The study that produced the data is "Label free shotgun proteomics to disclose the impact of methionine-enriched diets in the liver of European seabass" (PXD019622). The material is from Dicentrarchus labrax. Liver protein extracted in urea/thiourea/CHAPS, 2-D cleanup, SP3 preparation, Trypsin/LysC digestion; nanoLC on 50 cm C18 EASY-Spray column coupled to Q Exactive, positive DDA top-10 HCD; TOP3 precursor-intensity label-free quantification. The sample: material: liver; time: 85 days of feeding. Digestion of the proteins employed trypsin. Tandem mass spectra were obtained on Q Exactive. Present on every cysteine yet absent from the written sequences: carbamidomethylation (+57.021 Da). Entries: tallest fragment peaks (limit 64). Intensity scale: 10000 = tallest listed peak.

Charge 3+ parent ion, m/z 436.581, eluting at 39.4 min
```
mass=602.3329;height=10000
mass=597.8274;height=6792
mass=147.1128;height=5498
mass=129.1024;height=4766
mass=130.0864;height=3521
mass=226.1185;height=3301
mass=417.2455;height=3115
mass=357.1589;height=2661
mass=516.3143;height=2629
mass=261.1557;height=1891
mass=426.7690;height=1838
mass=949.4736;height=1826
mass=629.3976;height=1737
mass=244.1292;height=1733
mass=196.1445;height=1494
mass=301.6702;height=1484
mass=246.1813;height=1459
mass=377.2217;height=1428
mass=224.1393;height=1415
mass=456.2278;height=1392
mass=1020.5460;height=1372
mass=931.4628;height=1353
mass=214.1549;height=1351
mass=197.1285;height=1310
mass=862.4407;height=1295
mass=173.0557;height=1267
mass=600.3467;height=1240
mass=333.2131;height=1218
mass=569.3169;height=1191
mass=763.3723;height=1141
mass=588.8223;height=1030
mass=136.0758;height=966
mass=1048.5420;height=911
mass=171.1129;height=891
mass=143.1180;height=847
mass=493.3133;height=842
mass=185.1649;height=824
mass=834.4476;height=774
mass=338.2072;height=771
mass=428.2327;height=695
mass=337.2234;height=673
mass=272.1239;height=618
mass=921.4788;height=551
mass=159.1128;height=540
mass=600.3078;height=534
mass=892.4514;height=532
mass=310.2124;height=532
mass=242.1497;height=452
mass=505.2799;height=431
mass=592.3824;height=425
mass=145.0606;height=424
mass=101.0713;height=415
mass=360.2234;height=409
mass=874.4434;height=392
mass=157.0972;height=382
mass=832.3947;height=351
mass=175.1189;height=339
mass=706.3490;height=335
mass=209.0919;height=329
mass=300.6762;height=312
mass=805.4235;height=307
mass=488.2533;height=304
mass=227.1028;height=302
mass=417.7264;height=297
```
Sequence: LGSLRGEYVSVK
Confidence: probable, 90%
PTMs: none
Theoretical neutral mass: 1306.7245 Da
Share of listed intensity explained: 31%
Cleavages seen: 5 of 11
Precursor neutral mass: 1306.721 Da
Order not shown by the fragments: S3-V9
Interpreted peaks: 129.1024 = y1-H2O, 130.0864 = y1-NH3, 136.0758 = Imm-Y, 143.1180 = a2, 147.1128 = y1, 171.1129 = b2, 246.1813 = y2, 333.2131 = y3, 569.3169 = y10^2, 588.8223 = y11-H2O^2, 597.8274 = y11^2
Likely co-fragmented peptide: QLIVGVNK (2+, m/z 435.77): 242.1497 = b2, 261.1557 = y2, 360.2234 = y3, 417.2455 = y4, 516.3143 = y5, 629.3976 = y6